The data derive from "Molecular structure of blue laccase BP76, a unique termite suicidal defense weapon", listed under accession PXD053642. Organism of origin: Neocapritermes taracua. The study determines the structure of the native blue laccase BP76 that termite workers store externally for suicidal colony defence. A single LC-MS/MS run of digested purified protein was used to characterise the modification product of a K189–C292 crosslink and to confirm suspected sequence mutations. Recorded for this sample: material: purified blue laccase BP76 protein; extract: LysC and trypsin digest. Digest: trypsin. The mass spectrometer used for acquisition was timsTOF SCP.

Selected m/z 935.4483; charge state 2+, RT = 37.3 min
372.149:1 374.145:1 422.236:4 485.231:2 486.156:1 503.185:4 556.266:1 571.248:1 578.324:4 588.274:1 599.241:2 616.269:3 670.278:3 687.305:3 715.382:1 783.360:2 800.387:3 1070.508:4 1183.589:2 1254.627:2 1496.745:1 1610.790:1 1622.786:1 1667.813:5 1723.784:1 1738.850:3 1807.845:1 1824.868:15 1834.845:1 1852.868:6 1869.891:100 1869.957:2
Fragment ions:
422.236	y3
578.324	y5
715.382	y6
1070.508	y8
1183.589	y9
1254.627	y10
1496.745	y12
1610.790	y13
1667.813	y14
1738.850	y15
374.145	b4
503.185	b5
616.269	b6
687.305	b7
800.387	b8
1723.784	b15
486.156	b5-NH3
599.241	b6-NH3
670.278	b7-NH3
783.360	b8-NH3
588.274	a6
1869.891	parent
372.149	internal AGNE
Proposed peptide: MAGNELAIHW[Dioxidation]HGVFQK
Assignment confidence: strong, 90%
Lower-ranked matches: none close
PTMs: dioxidation on W10
Formula: C84H124N24O23S
Theoretical neutral mass: 1868.8992 Da
Matched intensity: 83%
Cleavages seen: 12 of 15
From protein: Laccase BP76 (A0A0S3AND7)
Residues: 130-145